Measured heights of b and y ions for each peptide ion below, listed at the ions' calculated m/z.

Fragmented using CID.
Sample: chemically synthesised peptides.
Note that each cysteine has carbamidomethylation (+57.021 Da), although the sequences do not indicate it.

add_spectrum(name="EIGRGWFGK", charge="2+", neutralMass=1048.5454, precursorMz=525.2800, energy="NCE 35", ions=[(204.1343, 24, "y2"), (243.1339, 3, "b2"), (351.2027, 22, "y3"), (375.7059, 3, "y6^2"), (404.2166, 13, "y7^2"), (423.7165, 2, "b7^2"), (452.2272, 5, "b8^2"), (456.2565, 6, "b4"), (460.7587, 100, "y8^2"), (513.2780, 5, "b5"), (537.2820, 3, "y4"), (594.3035, 14, "y5"), (699.3573, 23, "b6"), (750.4045, 2, "y6"), (807.4260, 35, "y7"), (846.4257, 51, "b7"), (903.4471, 45, "b8"), (920.5101, 20, "y8")])

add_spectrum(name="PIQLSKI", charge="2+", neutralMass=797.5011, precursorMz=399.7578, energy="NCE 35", ions=[(132.1019, 9, "y1"), (211.1441, 38, "b2"), (260.1969, 8, "y2"), (294.6894, 1, "y5^2"), (334.2105, 16, "b6^2"), (339.2027, 31, "b3"), (347.2289, 15, "y3"), (351.2314, 3, "y6^2"), (452.2867, 12, "b4"), (460.3130, 31, "y4"), (539.3188, 23, "b5"), (588.3715, 100, "y5"), (667.4138, 29, "b6"), (701.4556, 13, "y6")])

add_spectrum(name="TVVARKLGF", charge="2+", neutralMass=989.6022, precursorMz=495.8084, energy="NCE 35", ions=[(166.0863, 9, "y1"), (201.1234, 22, "b2"), (223.1077, 7, "y2"), (300.1918, 3, "b3"), (328.2161, 1, "b6^2"), (336.1918, 2, "y3"), (346.2161, 4, "y6^2"), (371.2289, 7, "b4"), (384.7581, 19, "b7^2"), (395.7503, 100, "y7^2"), (413.2689, 19, "b8^2"), (445.2845, 14, "y8^2"), (464.2867, 6, "y4"), (527.3300, 5, "b5"), (620.3879, 6, "y5"), (655.4250, 14, "b6"), (691.4250, 27, "y6"), (768.5090, 8, "b7"), (790.4934, 67, "y7"), (825.5305, 7, "b8")])

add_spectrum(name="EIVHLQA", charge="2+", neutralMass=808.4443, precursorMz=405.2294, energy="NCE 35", ions=[(218.1135, 17, "y2"), (240.1343, 22, "b4^2"), (243.1339, 26, "b2"), (331.1976, 26, "y3"), (360.7056, 100, "b6^2"), (468.2565, 48, "y4"), (479.2613, 4, "b4"), (567.3250, 61, "y5"), (592.3453, 22, "b5"), (720.4039, 26, "b6")])

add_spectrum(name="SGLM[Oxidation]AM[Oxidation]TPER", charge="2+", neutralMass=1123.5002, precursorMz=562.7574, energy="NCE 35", ions=[(175.1190, 5, "y1"), (258.1448, 19, "b3"), (304.1616, 2, "y2"), (360.6709, 2, "y6^2"), (401.2143, 72, "y3"), (405.1802, 41, "b4"), (434.1886, 60, "y7^2"), (476.2173, 21, "b5"), (490.7306, 67, "y8^2"), (502.2620, 61, "y4"), (519.2413, 10, "y9^2"), (623.2527, 23, "b6"), (649.2974, 52, "y5"), (720.3345, 100, "y6"), (724.3004, 24, "b7"), (867.3699, 53, "y7"), (950.3958, 7, "b9"), (980.4540, 1, "y8")])

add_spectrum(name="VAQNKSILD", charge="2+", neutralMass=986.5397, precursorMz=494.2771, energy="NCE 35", ions=[(171.1128, 8, "b2"), (247.1288, 45, "y2"), (299.1714, 8, "b3"), (314.6743, 1, "b6^2"), (360.2129, 3, "y3"), (371.2163, 8, "b7^2"), (409.2243, 57, "y7^2"), (413.2143, 39, "b4"), (427.7584, 100, "b8^2"), (444.7429, 9, "y8^2"), (447.2449, 5, "y4"), (541.3093, 8, "b5"), (575.3399, 6, "y5"), (628.3413, 7, "b6"), (689.3828, 22, "y6"), (741.4254, 90, "b7"), (817.4414, 16, "y7"), (854.5094, 22, "b8"), (888.4785, 4, "y8")])

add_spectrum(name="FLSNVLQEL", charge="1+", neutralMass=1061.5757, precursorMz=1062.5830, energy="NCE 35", ions=[(389.2031, 3, "y3"), (462.2347, 3, "b4"), (502.2871, 5, "y4"), (561.3031, 30, "b5"), (601.3555, 6, "y5"), (674.3872, 29, "b6"), (715.3985, 8, "y6"), (802.4457, 47, "b7"), (915.5146, 4, "y8"), (931.4883, 100, "b8")])